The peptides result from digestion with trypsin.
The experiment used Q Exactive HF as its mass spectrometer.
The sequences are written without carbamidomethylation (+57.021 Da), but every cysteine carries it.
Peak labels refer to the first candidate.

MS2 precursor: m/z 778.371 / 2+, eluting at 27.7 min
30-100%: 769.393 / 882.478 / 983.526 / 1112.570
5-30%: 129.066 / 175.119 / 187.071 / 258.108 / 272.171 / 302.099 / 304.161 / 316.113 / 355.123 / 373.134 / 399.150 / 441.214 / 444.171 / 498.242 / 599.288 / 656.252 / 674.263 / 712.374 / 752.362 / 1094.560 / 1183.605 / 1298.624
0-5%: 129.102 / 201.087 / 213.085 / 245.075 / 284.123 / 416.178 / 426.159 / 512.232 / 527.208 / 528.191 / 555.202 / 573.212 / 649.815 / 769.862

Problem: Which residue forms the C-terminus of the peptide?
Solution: Arginine, written R.

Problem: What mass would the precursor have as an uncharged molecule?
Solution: The neutral mass is 1554.727 Da, from (m/z − 1.00728) × 2.

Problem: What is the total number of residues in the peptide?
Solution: 15 residues in total.

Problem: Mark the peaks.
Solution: 129.066 b2, 175.119 y1, 187.071 int GE, 201.087 int AE, 245.075 int ED, 258.108 b3, 302.099 int GED, 304.161 y2, 316.113 int EDA, 355.123 b4-18, 373.134 b4, 416.178 a5, 426.159 b5-18, 444.171 b5, 498.242 y4, 555.202 b6-18, 573.212 b6, 599.288 y5, 649.815 y12^2+, 656.252 b7-18, 674.263 b7, 712.374 y6, 752.362 y7-17, 769.393 y7, 769.862 precursor-17^2+, 882.478 y8, 983.526 y9, 1094.560 y10-18, 1112.570 y10, 1183.605 y11, 1298.624 y12

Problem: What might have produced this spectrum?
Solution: AGEDAETLGLTGHER
Confidence: near certain

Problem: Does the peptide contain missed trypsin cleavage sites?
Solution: Missed sites: 0.

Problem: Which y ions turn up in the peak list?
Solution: y1, y2, y4, y5, y6, y7, y8, y9, y10, y11 and y12.

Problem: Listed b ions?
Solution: b2, b3, b4, b5, b6 and b7.

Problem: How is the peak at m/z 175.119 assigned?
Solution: The ion observed at m/z 175.119 is y1. It represents the last residue (R), charge 1+.